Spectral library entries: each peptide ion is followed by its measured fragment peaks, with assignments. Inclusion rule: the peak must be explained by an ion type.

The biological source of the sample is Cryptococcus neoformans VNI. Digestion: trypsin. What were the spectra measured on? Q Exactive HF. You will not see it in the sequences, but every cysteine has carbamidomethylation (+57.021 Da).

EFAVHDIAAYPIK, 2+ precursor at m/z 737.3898
* 357.249 = 100 [y3]
* 120.081 = 92 [imm(F)]
* 147.113 = 67 [y1]
* 348.155 = 64 [b3]
* 72.081 = 55 [imm(V)]
* 728.385 = 53 [precursor-H2O 2+]
* 70.066 = 40 [imm(P)]
* 86.097 = 36 [imm(L/I)]
* 129.102 = 26 [y1-H2O]
* 277.118 = 26 [b2]
* 136.076 = 26 [imm(Y)]
* 514.281 = 25 [y9 2+]
* 110.072 = 19 [imm(H)]
* 447.222 = 17 [b4]
* 249.123 = 17 [a2]
* 130.086 = 16 [y1-NH3]
* 520.313 = 16 [y4]
* 599.335 = 15 [y11 2+]
* 563.816 = 13 [y10 2+]
* 330.145 = 13 [b3-H2O]
* 584.284 = 12 [b5]
* 419.229 = 12 [a4]
* 183.149 = 11 [internal PI-CO]
* 662.386 = 10 [y6]
* 591.351 = 10 [y5]
* 84.081 = 8 [imm(K-NH3)]
* 211.144 = 8 [internal PI]
* 566.272 = 7 [b5-H2O]
* 556.287 = 7 [a5]
* 260.197 = 6 [y2]
* 775.468 = 5 [y7]
* 890.501 = 5 [y8]
* 259.107 = 5 [b2-H2O]
* 699.309 = 5 [b6]
* 954.464 = 5 [b9]
* 812.392 = 5 [b7]
Match confidence: 99%

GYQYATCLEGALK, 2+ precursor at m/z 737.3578
* 101.071 = 100 [imm(Q)]
* 193.097 = 53 [a2]
* 349.150 = 53 [b3]
* 221.092 = 42 [b2]
* 86.097 = 24 [imm(L/I)]
* 147.113 = 23 [y1]
* 129.102 = 21 [y1-H2O]
* 388.255 = 20 [y4]
* 136.076 = 17 [imm(Y)]
* 84.045 = 12 [imm(E-H2O)]
* 618.305 = 12 [y11-H2O 2+]
* 512.214 = 12 [b4]
* 517.297 = 10 [y5]
* 630.380 = 10 [y6]
* 260.196 = 9 [y2]
* 790.411 = 9 [y7]
* 891.456 = 8 [y8]
* 84.081 = 8 [imm(K-NH3)]
* 583.251 = 8 [b5]
* 321.155 = 7 [a3]
* 403.161 = 7 [internal CLE]
* 130.087 = 5 [y1-NH3]
* 484.219 = 5 [a4]
* 555.255 = 4 [a5]
* 962.499 = 4 [y9]
* 331.233 = 4 [y3]
* 627.315 = 3 [y11 2+]
Match confidence: 99%